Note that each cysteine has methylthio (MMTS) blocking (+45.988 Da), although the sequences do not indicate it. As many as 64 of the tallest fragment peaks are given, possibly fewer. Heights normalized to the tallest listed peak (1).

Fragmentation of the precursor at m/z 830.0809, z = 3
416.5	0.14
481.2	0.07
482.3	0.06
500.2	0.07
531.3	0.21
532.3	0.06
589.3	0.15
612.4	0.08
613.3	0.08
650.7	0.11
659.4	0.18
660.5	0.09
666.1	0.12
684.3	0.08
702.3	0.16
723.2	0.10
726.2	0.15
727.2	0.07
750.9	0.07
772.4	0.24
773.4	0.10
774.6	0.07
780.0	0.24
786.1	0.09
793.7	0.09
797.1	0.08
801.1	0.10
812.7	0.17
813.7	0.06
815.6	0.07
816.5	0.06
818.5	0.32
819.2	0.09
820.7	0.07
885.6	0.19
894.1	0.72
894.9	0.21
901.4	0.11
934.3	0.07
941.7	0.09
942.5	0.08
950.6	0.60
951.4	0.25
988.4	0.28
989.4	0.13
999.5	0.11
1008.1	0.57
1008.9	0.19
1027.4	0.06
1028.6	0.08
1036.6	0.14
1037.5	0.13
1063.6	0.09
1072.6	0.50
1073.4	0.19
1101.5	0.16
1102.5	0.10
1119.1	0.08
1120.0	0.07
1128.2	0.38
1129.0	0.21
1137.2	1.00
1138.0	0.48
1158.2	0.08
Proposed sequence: SKEEDINNNNTQLSELKDQLR
Match confidence: 0.99
Elemental formula: C101H170N32O41
Calculated mass: 2487.2201 Da
Share of listed intensity explained: 56%
Bonds covered: 13 of 20
From protein: Intersectin-1 (BEMITA_LOCUS5913, A0A9P0F323)
Position in protein: 688-708
Measured neutral mass: 2487.221 Da
Order taken from the database: S1-K2, T11-L13, D18-R21
Fragment assignments: y4 = 531.3; y4+i = 532.3; b5 = 589.3; y5 = 659.4; y5+i = 660.5; y11^2 = 666.1; b6-H2O = 684.3; b6 = 702.3; y12^2 = 723.2; b13^2 = 750.9; y6 = 772.4; y6+i = 773.4; y13^2 = 780.0; y15^2 = 894.1; y7 = 901.4; y16^2 = 950.6; y8 = 988.4; y8+i = 989.4; y17^2 = 1008.1; b9-NH3 = 1027.4; y18^2 = 1072.6; y9 or b19^2 = 1101.5; y19-H2O^2 = 1128.2; y19^2 = 1137.2

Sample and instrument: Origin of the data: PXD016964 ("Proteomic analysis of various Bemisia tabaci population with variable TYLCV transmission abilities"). The sample is from Bemisia tabaci. Sample conditions: material: whole adult insects; medium: cotton seedlings. Cleaved with trypsin. Measurements were performed with LTQ Orbitrap Velos as the instrument. Fragment masses are of low resolution, good to about 0.5 m/z.